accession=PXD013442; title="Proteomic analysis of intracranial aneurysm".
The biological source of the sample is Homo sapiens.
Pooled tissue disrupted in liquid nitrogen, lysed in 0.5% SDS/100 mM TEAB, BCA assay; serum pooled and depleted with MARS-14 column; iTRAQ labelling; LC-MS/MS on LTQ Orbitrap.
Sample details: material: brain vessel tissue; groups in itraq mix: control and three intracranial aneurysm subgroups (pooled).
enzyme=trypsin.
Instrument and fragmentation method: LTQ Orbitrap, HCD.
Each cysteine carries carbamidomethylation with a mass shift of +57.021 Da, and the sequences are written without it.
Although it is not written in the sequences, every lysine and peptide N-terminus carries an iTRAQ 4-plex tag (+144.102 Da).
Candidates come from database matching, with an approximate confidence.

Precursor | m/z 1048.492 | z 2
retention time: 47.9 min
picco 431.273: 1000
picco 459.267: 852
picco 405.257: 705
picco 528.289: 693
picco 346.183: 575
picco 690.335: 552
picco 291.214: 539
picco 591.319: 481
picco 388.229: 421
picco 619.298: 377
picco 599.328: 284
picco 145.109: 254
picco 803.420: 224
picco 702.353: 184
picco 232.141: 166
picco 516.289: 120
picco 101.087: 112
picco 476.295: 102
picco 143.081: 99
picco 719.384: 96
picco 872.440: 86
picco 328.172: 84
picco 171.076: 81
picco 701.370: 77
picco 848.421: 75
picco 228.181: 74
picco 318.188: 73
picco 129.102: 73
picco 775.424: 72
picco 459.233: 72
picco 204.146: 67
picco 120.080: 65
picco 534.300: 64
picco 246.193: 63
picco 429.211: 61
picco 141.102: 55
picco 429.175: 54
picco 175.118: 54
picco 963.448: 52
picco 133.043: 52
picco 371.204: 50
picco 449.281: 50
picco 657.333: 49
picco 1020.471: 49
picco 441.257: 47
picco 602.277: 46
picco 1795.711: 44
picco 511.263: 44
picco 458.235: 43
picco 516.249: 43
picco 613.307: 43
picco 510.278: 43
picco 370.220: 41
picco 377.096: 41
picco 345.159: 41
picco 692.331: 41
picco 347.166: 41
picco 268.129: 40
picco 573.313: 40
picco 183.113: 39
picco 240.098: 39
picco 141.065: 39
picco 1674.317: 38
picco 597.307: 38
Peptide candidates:
  SNLCALCIGDEQGENK [0.90]
Modified residues: only the fixed ones
Cleavages seen: 14 of 15
Residues whose order the peaks leave open: G9-D10
Peak labels:
* 133.043 = imm C(cam)
* 145.109 = cleaved tag
* 204.146 = a1
* 232.141 = b1
* 291.214 = y1
* 318.188 = a2
* 328.172 = b2-H2O
* 345.159 = internal LCA
* 346.183 = b2
* 388.229 = y2-NH3
* 405.257 = y2
* 429.175 = internal QGEN
* 431.273 = a3
* 441.257 = b3-H2O
* 459.267 = b3
* 516.289 = y3-H2O
* 534.300 = y3
* 573.313 = y4-H2O
* 591.319 = y4
* 602.277 = b4-NH3
* 619.298 = b4
* 690.335 = b5
* 701.370 = y5-H2O
* 702.353 = y5-NH3
* 719.384 = y5
* 775.424 = a6
* 803.420 = b6
* 848.421 = y6
* 963.448 = b7
* 1020.471 = y8